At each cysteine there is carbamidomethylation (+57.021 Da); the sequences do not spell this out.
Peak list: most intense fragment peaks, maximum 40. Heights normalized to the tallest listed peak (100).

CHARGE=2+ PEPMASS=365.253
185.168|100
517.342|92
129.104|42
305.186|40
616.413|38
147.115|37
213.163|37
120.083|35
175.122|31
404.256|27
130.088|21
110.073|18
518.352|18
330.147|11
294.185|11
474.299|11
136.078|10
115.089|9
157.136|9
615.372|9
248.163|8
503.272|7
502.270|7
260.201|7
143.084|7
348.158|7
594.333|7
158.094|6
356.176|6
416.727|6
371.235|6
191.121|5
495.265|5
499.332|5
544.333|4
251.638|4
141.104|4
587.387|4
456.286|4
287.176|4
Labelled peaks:
y1	147.115
y2	248.163
y3	305.186
y4	404.256
y5	517.342
y6	616.413
b2	213.163
y1-H2O	129.104
y1-NH3	130.088
y3-H2O	287.176
y5-H2O	499.332
a2	185.168
internal-LVGT	371.235
Match: IVLVGTK (almost certain, 99%)
Elemental formula: C34H64N8O9
Share of listed intensity explained: 63%
Bond coverage: 6 of 6
Precursor neutral mass: 728.491 Da
Residues whose order the peaks leave open: none

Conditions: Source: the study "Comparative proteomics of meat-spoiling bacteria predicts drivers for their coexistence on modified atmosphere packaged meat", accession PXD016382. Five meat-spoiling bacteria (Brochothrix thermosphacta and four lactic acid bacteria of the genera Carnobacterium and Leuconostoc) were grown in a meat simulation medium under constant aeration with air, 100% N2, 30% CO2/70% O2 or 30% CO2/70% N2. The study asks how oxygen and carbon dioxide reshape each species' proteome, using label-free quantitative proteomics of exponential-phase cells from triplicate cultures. Sample conditions: material: bacterial cells; medium: meat simulation medium; time: exponential growth phase. Digested with trypsin. The spectra come from Q Exactive HF-X, and fragmentation was by HCD.